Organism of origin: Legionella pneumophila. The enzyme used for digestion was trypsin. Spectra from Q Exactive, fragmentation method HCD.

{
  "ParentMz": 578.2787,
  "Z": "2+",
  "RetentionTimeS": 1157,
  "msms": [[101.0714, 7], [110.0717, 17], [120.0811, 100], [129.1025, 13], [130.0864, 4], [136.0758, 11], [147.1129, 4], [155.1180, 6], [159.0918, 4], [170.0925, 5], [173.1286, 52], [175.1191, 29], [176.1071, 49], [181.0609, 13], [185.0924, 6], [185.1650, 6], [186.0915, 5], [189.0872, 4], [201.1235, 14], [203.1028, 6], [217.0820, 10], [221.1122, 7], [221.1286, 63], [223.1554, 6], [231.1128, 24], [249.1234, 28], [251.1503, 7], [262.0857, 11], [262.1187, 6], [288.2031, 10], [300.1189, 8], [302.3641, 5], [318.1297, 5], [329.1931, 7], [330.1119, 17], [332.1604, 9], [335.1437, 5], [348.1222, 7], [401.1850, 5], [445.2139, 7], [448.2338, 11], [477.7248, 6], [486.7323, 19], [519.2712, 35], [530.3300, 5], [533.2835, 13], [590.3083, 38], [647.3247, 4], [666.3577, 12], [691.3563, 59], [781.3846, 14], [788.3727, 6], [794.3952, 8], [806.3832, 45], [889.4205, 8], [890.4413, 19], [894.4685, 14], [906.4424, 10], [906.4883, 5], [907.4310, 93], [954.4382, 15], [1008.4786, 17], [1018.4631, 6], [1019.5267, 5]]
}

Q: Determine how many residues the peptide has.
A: Length: 10 residues.

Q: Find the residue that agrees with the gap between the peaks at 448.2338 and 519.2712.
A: A residue mass of 71.0371, that of alanine (A), matches the observed gap of 71.0374.

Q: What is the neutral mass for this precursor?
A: Applying (m/z − 1.00728) × 2 yields 1154.543 Da.

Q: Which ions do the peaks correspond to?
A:
175.1191 → y1+ +R
288.2031 → y2+ +L
448.2338 → y3+ +C[+57.0215]
519.2712 → y4+ +A
590.3083 → y5+ +A
691.3563 → y6+ +T
806.3832 → y7+ +D
907.4310 → y8+ +T
1008.4786 → y9+ +T
249.1234 → b2+ +FT
788.3727 → y7-H2O+
889.4205 → y8-H2O+
445.2139 → y8-H2O++
231.1128 → b2-H2O+
332.1604 → b3-H2O+
221.1286 → a2+
185.0924 → int. TT-H2O
189.0872 → int. TD-CO
203.1028 → int. TT
217.0820 → int. TD
300.1189 → int. TTD-H2O
318.1297 → int. TTD
120.0811 → Imm-F

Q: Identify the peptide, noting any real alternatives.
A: FTTDTAAC[+57.0215]LR, 99%

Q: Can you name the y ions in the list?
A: y1, y2, y3, y4, y5, y6, y7, y8 and y9.

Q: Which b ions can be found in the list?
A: b2.

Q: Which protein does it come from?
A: Uridylate kinase (pyrH, Q5ZUT0), residues 145 to 154.